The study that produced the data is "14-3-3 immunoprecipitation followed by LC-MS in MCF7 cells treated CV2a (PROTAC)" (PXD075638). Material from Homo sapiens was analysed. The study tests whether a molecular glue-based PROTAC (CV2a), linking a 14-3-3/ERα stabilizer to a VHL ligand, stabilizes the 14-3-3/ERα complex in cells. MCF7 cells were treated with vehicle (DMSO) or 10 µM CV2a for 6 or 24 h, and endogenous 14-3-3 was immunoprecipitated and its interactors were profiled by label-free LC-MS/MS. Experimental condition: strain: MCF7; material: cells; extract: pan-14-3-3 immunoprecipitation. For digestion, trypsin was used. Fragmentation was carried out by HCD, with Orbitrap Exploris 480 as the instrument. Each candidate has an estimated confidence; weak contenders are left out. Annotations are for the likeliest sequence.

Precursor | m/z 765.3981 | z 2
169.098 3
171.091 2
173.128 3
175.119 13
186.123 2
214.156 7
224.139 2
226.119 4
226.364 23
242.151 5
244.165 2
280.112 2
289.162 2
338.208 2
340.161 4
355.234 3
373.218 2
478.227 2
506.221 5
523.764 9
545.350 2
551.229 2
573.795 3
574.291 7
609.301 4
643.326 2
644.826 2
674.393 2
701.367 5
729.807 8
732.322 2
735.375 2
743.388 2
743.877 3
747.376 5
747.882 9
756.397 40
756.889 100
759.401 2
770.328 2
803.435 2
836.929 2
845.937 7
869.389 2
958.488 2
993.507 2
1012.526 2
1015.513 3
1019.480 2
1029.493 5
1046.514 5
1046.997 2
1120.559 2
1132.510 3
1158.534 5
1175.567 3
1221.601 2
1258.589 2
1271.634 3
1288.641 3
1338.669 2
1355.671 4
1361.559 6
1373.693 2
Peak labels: {"y1": 175.119, "y4": 545.350, "y5": 674.393, "y6": 803.435, "y9": 1046.514, "y9^2+": 523.764, "y10": 1175.567, "y11": 1288.641, "y11^2+": 644.826, "y12^2+": 701.367, "b2": 242.151, "b3": 355.234, "b12": 1355.671, "y9-NH3": 1029.493, "y10-NH3": 1158.534, "b2-H2O": 224.139, "b3-NH3": 338.208, "a2": 214.156, "precursor-H2O^2+": 756.397, "precursor-NH3^2+": 756.889}
Best hit: QLLEGGEEETLRR 99%
PTMs: none
Elemental formula: C63H108N20O24
Precursor mass error: -1.9 ppm
Backbone bonds with an ion: 8 of 12
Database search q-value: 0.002
Taxon: Homo sapiens
Neutral mass: 1528.782 Da
Specificity: one end was not made by the enzyme